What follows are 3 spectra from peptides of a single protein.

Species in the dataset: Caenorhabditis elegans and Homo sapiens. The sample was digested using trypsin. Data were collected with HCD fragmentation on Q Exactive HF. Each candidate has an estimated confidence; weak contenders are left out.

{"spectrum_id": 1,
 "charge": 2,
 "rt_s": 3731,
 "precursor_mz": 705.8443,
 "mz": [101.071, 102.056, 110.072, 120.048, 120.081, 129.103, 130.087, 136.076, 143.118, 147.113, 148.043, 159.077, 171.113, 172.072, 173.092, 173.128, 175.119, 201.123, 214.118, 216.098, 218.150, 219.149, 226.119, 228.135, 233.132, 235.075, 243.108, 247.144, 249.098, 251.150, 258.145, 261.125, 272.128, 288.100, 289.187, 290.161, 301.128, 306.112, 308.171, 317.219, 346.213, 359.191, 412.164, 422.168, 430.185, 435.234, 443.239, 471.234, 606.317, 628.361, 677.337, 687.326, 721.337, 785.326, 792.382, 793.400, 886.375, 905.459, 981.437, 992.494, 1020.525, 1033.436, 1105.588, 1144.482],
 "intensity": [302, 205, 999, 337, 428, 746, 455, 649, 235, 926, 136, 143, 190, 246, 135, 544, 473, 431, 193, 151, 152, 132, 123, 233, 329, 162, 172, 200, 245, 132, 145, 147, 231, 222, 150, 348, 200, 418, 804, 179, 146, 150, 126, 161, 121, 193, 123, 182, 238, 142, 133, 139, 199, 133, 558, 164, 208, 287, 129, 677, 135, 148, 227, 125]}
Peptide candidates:
1. ASM[Oxidation]ISIADTSEAAK (0.99)
Peak assignments: immonium E 102.056; y1-H2O 129.103; y1-NH3 130.087; y1 147.113; b2 159.077; y2-NH3 201.123; y2 218.150; b3-H2O 288.100; y3 289.187; b3 306.112; y6 606.317; y7 721.337; y8 792.382; y9 905.459; y10 992.494; y11 1105.588

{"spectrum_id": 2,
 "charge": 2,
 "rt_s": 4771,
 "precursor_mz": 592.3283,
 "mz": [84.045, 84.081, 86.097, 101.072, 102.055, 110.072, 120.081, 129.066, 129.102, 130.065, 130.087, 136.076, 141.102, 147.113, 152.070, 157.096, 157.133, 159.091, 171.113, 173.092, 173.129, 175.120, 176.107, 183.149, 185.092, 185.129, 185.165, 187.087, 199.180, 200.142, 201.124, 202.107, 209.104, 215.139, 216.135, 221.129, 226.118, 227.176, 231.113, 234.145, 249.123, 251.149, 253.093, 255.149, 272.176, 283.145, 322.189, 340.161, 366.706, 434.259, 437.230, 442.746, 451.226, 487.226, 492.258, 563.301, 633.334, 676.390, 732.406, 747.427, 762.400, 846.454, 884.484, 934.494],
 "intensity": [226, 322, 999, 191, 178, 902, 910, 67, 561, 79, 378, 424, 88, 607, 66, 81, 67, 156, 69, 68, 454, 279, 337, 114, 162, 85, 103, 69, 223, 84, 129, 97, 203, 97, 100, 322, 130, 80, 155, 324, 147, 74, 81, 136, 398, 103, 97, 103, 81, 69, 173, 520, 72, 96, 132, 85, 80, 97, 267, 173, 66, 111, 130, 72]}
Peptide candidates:
1. WIHAIESISK (0.99)
Peak assignments: immonium E-H2O 84.045; immonium K-NH3 84.081; immonium L/I 86.097; immonium E 102.055; immonium H 110.072; y1-H2O 129.102; y1-NH3 130.087; y1 147.113; immonium W 159.091; y2-H2O 216.135; y2 234.145; a2 272.176; internal IHA 322.189; y4 434.259; b3 437.230; y8^2 442.746; y5 563.301; y6 676.390; y7 747.427; y8 884.484

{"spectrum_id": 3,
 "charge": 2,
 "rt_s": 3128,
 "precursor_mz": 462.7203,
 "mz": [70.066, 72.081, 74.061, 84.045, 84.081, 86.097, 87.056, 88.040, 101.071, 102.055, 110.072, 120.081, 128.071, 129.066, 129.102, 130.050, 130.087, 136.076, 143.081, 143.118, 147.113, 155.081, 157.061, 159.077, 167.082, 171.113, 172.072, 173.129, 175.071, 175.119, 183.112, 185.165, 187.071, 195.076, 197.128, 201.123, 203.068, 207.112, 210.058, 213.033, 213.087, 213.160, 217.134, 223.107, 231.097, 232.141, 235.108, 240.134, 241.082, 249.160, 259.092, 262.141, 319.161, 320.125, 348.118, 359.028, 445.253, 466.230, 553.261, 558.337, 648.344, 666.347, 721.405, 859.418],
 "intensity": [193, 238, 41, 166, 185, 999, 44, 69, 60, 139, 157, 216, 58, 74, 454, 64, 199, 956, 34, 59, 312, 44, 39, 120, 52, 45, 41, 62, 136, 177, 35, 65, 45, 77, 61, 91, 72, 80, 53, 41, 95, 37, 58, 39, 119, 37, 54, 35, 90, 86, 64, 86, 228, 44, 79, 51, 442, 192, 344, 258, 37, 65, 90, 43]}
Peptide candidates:
1. EEISFGDK (0.99)
Peak assignments: immonium E-H2O 84.045; immonium K-NH3 84.081; immonium L/I 86.097; immonium D 88.040; a1 102.055; immonium F 120.081; y1-H2O 129.102; y1-NH3 130.087; y1 147.113; a2 231.097; b2-H2O 241.082; b2 259.092; y2 262.141; y3 319.161; internal FGD 320.125; y4 466.230; y5 553.261; y6 666.347

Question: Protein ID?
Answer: Serine/threonine-protein kinase akt-1 (akt-1, Q17941, Caenorhabditis elegans).

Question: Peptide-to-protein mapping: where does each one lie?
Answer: WIHAIESISK (109-118), ASMISIADTSEAAK (171-184), EEISFGDK (340-347).

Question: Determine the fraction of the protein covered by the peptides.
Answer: Residues covered: 32; residues in the protein: 541; coverage: 6%.